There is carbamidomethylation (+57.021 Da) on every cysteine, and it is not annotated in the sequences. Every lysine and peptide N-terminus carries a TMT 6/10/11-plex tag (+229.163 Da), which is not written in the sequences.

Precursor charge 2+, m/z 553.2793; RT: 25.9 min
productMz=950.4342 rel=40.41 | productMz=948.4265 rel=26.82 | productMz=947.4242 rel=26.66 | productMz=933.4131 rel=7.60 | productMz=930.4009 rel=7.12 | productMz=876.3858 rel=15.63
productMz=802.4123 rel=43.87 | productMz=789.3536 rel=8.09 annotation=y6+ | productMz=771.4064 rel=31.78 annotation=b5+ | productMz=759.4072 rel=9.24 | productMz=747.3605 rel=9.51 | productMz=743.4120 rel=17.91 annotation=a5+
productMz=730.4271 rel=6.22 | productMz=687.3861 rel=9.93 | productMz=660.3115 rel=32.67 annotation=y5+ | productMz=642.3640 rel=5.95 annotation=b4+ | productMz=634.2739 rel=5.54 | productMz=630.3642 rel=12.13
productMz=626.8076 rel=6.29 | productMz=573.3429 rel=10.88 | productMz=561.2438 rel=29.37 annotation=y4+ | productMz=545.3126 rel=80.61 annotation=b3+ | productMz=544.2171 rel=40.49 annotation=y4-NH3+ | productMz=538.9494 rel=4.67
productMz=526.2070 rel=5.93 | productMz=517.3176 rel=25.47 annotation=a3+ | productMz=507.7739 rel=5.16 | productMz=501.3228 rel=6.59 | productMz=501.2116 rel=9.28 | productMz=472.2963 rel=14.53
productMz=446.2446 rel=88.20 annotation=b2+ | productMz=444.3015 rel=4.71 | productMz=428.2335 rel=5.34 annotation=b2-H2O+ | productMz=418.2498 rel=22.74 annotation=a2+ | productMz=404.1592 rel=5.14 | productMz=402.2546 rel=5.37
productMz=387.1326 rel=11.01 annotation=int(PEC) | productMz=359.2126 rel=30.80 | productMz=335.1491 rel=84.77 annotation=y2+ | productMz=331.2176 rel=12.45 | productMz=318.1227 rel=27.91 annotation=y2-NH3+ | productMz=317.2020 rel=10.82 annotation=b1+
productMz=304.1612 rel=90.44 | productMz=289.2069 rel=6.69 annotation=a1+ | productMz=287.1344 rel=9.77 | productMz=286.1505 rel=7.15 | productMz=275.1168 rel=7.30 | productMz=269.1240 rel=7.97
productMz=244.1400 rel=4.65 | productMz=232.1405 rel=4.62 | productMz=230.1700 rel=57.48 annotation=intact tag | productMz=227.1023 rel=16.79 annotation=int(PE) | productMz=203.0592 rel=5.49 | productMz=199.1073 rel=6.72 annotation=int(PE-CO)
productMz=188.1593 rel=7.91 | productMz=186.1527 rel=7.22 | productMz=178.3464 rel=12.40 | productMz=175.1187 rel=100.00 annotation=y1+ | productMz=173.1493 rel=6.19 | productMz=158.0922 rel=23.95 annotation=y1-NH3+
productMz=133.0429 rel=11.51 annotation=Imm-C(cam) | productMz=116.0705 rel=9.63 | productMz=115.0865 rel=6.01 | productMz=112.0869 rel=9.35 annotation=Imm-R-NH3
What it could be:
1. SEVPECR - 0.99
Backbone bonds with an ion: 6 of 6
Taxon: Homo sapiens
Residues whose order the peaks leave open: none
Looks chimeric with: ELTNDER, 2+, precursor 553.29. Ions: y2+ 304.16, b2+ 472.30, b3+ 573.34, y5+ 634.27, b4+ 687.39, y6+ 747.36, b5+ 802.41

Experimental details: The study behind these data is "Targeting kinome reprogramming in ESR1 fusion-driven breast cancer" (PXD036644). Organisms in this study: Homo sapiens and Mus musculus. The sample: material: patient-derived xenograft tumor; clinical group: ER-positive breast cancer; fraction: 05. Proteins were cut into peptides with trypsin. Peptides were fragmented with HCD and the spectra were recorded on LTQ Orbitrap.